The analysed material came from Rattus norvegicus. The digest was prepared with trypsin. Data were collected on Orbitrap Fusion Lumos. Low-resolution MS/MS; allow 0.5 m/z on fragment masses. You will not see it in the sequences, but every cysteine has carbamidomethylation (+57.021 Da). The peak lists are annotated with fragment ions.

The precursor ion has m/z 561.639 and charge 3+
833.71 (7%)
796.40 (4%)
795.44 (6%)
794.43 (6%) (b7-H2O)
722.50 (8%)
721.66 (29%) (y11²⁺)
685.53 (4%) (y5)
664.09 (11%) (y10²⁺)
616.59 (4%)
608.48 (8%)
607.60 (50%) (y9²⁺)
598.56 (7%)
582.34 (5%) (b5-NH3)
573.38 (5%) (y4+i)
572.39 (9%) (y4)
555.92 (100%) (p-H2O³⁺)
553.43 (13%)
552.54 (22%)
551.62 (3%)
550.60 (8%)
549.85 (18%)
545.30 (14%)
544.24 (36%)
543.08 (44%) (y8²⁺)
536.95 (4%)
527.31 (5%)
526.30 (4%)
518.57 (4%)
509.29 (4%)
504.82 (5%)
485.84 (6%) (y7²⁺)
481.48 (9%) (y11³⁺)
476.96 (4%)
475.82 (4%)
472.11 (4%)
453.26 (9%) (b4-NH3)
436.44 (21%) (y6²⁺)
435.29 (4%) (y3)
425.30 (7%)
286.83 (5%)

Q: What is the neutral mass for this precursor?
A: Using (m/z − 1.00728) × 3, the mass is 1681.895 Da.

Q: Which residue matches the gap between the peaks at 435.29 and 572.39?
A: The residue mass of histidine (H) is 137.06, which matches the gap of 137.10.

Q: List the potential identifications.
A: QIDLENVWLHFIR, probability 0.99